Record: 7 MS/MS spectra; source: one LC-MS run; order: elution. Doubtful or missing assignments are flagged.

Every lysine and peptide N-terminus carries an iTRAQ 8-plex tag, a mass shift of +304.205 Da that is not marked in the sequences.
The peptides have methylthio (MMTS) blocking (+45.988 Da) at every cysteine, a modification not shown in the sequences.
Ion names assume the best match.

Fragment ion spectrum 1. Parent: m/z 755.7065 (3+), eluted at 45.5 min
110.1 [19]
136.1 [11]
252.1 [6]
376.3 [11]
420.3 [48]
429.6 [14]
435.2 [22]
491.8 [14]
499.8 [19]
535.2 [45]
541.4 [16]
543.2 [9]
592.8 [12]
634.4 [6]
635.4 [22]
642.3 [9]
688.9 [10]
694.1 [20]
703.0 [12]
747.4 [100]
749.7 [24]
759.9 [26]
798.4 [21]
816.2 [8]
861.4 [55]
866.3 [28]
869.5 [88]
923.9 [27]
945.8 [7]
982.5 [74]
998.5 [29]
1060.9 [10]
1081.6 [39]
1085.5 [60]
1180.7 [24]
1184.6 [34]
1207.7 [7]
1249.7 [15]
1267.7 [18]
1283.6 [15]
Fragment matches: [(420.3, "y4"), (535.2, "y5"), (747.4, "y7"), (861.4, "y8"), (998.5, "y9"), (499.8, "y9++"), (1085.5, "y10"), (543.2, "y10++"), (1184.6, "y11"), (592.8, "y11++"), (1283.6, "y12"), (642.3, "y12++"), (816.2, "y15++"), (945.8, "y18++"), (376.3, "b1"), (635.4, "b4"), (798.4, "b5"), (869.5, "b6"), (982.5, "b7"), (1081.6, "b8"), (541.4, "b8++"), (1180.7, "b9"), (1267.7, "b10"), (634.4, "b10++"), (703.0, "b11++"), (759.9, "b12++"), (866.3, "b14++"), (923.9, "b15++"), (1249.7, "b10-H2O"), (694.1, "b11-H2O++"), (435.2, "a2 or b6++"), (749.7, "p-H2O+++"), (110.1, "imm H"), (136.1, "imm Y")]
Ranked matches:
  ASGDYAIVVSHNPDN[+0.9840]GTSR	confident
Mods: deamidation on N15 | Theoretical neutral mass: 2264.0976 Da | Precursor neutral mass: 2264.098 Da

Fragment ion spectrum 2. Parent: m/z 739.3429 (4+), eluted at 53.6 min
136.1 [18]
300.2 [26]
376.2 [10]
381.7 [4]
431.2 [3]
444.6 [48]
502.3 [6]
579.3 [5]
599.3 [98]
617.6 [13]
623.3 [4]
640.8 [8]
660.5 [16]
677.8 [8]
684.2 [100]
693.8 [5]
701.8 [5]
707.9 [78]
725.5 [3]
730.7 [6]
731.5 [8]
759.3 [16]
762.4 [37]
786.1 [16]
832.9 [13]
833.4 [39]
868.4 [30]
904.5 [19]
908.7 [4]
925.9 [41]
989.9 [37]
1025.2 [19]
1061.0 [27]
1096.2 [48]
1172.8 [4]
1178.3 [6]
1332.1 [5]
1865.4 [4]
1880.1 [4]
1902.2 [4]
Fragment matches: [(431.2, "y4"), (502.3, "y5"), (599.3, "y6"), (300.2, "y6++"), (762.4, "y7"), (381.7, "y7++"), (833.4, "y8"), (904.5, "y9"), (376.2, "b1"), (759.3, "b10++"), (832.9, "b11++"), (868.4, "b12++"), (925.9, "b13++"), (989.9, "b14++"), (1025.2, "b15++"), (1061.0, "b16++"), (1096.2, "b17++"), (1178.3, "b18++"), (136.1, "imm Y")]
Ranked matches:
  APETTWQHDM[+15.9949]FADQAAAYPAQAGR as its M+1 isotope	possible
  APETTW[+15.9949]QHDMFADQAAAYPAQAGR as its M+1 isotope	unlikely
  APETTWQH[+15.9949]DMFADQAAAYPAQAGR as its M+1 isotope	unlikely
Precursor neutral mass: 2953.342 Da (M+1 peak)

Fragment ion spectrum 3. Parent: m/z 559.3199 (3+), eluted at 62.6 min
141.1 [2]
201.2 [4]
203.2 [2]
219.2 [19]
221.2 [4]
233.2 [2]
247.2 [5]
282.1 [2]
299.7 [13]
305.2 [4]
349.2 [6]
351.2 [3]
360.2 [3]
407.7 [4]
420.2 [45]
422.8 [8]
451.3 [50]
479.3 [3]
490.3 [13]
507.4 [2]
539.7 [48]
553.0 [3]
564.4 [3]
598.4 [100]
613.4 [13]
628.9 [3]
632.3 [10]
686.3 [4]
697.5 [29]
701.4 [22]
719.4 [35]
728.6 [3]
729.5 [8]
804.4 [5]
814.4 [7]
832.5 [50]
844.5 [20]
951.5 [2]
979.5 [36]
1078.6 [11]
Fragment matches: [(451.3, "y1"), (598.4, "y2"), (299.7, "y2++"), (697.5, "y3"), (349.2, "y3++"), (844.5, "y4"), (422.8, "y4++"), (479.3, "y5++"), (628.9, "y8++"), (420.2, "b1"), (632.3, "b3"), (719.4, "b4"), (360.2, "b4++"), (832.5, "b5"), (979.5, "b6"), (490.3, "b6++"), (1078.6, "b7"), (539.7, "b7++"), (613.4, "b8++"), (701.4, "b4-H2O"), (351.2, "b4-H2O++"), (814.4, "b5-H2O"), (407.7, "b5-H2O++")]
Ranked matches:
  DPN[+0.9840]SIFVFK	probable
Mods: deamidation on N3 | Theoretical neutral mass: 1674.9442 Da | Precursor neutral mass: 1674.938 Da

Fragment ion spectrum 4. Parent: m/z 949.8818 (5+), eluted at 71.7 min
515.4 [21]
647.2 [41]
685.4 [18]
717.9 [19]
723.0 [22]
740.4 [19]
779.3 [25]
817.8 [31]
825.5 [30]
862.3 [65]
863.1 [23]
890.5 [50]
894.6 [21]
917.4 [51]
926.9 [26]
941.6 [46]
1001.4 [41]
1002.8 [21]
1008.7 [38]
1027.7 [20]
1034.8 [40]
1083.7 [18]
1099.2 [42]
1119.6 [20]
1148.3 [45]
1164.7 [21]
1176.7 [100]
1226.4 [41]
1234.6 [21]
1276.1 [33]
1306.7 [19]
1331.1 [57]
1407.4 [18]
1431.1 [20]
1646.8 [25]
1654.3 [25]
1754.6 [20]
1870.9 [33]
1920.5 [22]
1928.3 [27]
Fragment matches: [(862.3, "y14++"), (1148.3, "y19++"), (647.2, "b6++"), (890.5, "b11++"), (1083.7, "b15++"), (1119.6, "b16++"), (1176.7, "b17++"), (1226.4, "b18++"), (1276.1, "b19++"), (1654.3, "b26++")]
Ranked matches:
  KNN[+0.9840]NVLSETGLGTDLADVVESEQPSVGTVDNEGNDSK	unlikely
  KN[+0.9840]NNVLSETGLGTDLADVVESEQPSVGTVDNEGNDSK	unlikely
  KNNN[+0.9840]VLSETGLGTDLADVVESEQPSVGTVDNEGNDSK	unlikely
Precursor neutral mass: 4744.373 Da

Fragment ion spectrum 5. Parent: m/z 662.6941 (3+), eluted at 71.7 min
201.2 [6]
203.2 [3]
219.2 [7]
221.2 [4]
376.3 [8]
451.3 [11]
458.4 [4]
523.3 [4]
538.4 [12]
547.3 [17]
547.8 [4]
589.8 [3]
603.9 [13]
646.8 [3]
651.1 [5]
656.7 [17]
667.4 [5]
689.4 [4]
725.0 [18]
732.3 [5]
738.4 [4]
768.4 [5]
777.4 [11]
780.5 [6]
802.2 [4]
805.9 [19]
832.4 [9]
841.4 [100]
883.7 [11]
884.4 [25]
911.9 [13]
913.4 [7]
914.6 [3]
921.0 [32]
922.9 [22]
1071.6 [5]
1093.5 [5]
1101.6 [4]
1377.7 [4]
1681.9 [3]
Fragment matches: [(451.3, "y1"), (538.4, "y2"), (667.4, "y3"), (780.5, "y4"), (1101.6, "y7"), (732.3, "y10++"), (805.9, "y11++"), (376.3, "b1"), (523.3, "b2"), (738.4, "b4"), (1093.5, "b7"), (547.3, "b7++"), (603.9, "b8++"), (725.0, "b10++"), (768.4, "b11++"), (656.7, "p-H2O+++")]
Ranked matches:
  AFSQFGEILESK + a sodium ion in place of a proton (+21.982 Da) (site open)	probable
Precursor neutral mass: 1985.060 Da

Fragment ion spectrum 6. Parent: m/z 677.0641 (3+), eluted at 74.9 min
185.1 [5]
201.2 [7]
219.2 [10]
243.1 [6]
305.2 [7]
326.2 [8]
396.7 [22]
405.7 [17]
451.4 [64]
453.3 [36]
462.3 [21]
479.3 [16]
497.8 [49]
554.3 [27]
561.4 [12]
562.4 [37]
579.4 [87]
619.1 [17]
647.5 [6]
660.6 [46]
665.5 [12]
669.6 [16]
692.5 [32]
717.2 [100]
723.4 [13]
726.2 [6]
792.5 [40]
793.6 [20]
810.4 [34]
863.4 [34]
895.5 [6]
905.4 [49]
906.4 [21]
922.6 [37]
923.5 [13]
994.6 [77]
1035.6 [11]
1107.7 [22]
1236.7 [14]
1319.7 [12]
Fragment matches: [(451.4, "y1"), (579.4, "y2"), (692.5, "y3"), (793.6, "y4"), (922.6, "y5"), (1035.6, "y6"), (479.3, "b2"), (723.4, "b4"), (810.4, "b5"), (405.7, "b5++"), (994.6, "b7"), (497.8, "b7++"), (1107.7, "b8"), (1236.7, "b9"), (619.1, "b9++"), (669.6, "b10++"), (726.2, "b11++"), (561.4, "y2-H2O"), (562.4, "y2-NH3"), (792.5, "b5-H2O"), (453.3, "b6-H2O++"), (1319.7, "b10-H2O"), (660.6, "b10-H2O++"), (717.2, "b11-H2O++"), (895.5, "a6")]
Ranked matches:
  SSPFSLALETLQK	confident
Mods: only the fixed ones | Theoretical neutral mass: 2028.1717 Da | Precursor neutral mass: 2028.170 Da

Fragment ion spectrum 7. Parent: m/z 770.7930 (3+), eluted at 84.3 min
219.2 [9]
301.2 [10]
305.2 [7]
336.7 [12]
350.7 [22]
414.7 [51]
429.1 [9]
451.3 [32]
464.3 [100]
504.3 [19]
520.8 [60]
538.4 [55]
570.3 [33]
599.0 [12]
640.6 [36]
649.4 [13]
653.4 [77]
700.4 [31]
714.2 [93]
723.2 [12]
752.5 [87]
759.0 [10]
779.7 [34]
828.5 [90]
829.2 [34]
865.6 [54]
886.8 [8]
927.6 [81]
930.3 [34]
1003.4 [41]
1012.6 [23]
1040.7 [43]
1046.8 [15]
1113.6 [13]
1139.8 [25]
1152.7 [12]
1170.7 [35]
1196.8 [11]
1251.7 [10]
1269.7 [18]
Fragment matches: [(451.3, "y1"), (538.4, "y2"), (653.4, "y3"), (752.5, "y4"), (865.6, "y5"), (1012.6, "y6"), (1113.6, "y7"), (1170.7, "y8"), (1269.7, "y9"), (504.3, "b3"), (301.2, "b4++"), (700.4, "b5"), (350.7, "b5++"), (828.5, "b6"), (927.6, "b7"), (1040.7, "b8"), (520.8, "b8++"), (1139.8, "b9"), (570.3, "b9++"), (1196.8, "b10"), (599.0, "b10++"), (649.4, "b11++"), (723.2, "b12++"), (779.7, "b13++"), (886.8, "b15++"), (930.3, "b16++"), (1251.7, "y9-H2O"), (640.6, "b11-H2O++"), (714.2, "b12-H2O++")]
Ranked matches:
  AAGPVQVIVGTFLVDSK as its M+1 isotope	confident
Mods: only the fixed ones | Theoretical neutral mass: 2308.3616 Da | Precursor neutral mass: 2309.357 Da (M+1 peak)

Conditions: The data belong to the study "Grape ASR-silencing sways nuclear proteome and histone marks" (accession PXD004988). Sample: Vitis vinifera. Sample details: strain: 41B embryogenic cell line; material: nuclei of embryogenic suspension cells; medium: half-strength MS medium with glycerol, maltose and naphthoxyacetic acid; extract: NaCl fraction (nucleosolic proteins); itraq mix: wild type (4 channels) and VvMSA-RNAi (4 channels). Proteins were digested with trypsin. Mass spectrometer: LTQ Orbitrap Velos. Fragments were measured at unit resolution, so match them within 0.5 m/z.